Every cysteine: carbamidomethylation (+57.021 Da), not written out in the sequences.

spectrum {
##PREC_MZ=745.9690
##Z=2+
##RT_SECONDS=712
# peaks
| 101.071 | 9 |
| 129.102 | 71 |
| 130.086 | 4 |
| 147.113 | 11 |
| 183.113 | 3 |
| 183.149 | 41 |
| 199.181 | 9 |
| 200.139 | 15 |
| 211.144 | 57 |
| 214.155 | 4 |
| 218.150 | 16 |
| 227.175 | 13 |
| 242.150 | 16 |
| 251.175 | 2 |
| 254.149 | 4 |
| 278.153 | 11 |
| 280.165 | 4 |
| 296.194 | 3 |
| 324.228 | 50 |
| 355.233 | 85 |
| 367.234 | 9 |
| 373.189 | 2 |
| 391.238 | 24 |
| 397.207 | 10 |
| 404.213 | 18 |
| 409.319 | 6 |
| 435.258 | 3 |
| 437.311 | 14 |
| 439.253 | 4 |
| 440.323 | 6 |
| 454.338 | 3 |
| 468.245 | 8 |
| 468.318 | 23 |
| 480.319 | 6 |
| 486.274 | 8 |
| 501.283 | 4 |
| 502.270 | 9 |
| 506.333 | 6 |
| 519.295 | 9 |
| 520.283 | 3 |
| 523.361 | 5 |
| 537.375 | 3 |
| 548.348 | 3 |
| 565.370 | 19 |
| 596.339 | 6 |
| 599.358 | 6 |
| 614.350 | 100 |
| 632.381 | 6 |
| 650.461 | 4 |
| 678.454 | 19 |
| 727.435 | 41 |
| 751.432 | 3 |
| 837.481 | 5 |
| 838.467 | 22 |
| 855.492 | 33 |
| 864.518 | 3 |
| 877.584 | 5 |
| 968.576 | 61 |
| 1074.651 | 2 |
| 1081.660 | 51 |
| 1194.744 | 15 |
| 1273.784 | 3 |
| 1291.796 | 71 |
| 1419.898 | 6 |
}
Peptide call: AKPLLLQLPIGEAK
P(correct): 99%
Elemental formula: C70H123N17O18
Theoretical neutral mass: 1489.9232 Da
Precursor error: +0.2 ppm
Explained intensity: 87%
Neutral mass: 1489.923 Da
Residues the ladder does not order: P9-I10, G11-E12
Peak labels: 101.07 imm Q, 129.10 y1-H2O, 130.09 y1-NH3, 147.11 y1, 183.11 b2-NH3, 183.15 internal-PL-CO, 199.18 internal-LL-CO, 200.14 b2, 211.14 internal-PL, 214.16 internal-LQ-CO, 218.15 y2, 227.18 internal-LL, 242.15 internal-LQ, 280.17 b3-NH3, 324.23 internal-PLL, 355.23 internal-LLQ, 397.21 internal-PIGE, 404.21 y4, 437.31 internal-PLLL, 468.25 internal-PIGEA, 468.32 internal-LLLQ, 506.33 b5-NH3, 523.36 b5, 565.37 internal-PLLLQ, 596.34 y6-H2O, 614.35 y6, 678.45 internal-PLLLQL, 727.44 y7, 837.48 y8-H2O, 838.47 y8-NH3, 855.49 y8, 877.58 b8, 968.58 y9, 1081.66 y10, 1194.74 y11, 1273.78 b12, 1291.80 y12, 1419.90 y13

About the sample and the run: Sample details: material: cells. Enzyme used for proteolysis: trypsin. Recorded on Orbitrap Fusion Lumos.